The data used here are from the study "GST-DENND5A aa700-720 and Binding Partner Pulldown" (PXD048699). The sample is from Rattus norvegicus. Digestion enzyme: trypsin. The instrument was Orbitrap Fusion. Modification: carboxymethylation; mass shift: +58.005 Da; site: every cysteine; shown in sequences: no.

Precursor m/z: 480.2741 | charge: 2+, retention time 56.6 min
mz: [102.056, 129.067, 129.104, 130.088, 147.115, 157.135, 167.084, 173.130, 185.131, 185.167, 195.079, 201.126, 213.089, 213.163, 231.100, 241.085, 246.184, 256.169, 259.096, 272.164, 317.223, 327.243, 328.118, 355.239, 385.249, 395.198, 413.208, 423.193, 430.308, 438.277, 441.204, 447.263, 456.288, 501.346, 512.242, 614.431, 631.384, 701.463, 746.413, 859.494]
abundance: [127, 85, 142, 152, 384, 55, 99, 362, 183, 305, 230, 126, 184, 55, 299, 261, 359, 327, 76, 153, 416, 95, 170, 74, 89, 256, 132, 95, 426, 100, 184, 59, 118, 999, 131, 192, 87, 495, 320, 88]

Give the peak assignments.
y5	501.346
y7	701.463
y4	430.308
y3	317.223
y1	147.115
internal-SL-CO	173.130
y2	246.184
internal-ALA	256.169
a2	231.100
b2-H2O	241.085
y6	614.431
b4-H2O	441.204
internal-LA	185.131
b3-H2O	328.118
internal-SLA	272.164
y1-NH3	130.088
y1-H2O	129.104
b5-H2O	512.242
a1	102.056
internal-SL	201.126
internal-SLAL	385.249
b2	259.096
internal-ALAV	355.239
internal-LA-CO	157.135

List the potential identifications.
EESLALAVK, very high, 99%

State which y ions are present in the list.
y1, y2, y3, y4, y5, y6 and y7.

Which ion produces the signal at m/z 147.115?
You are looking at y1 at m/z 147.115, which corresponds to the last residue (K), charge 1+.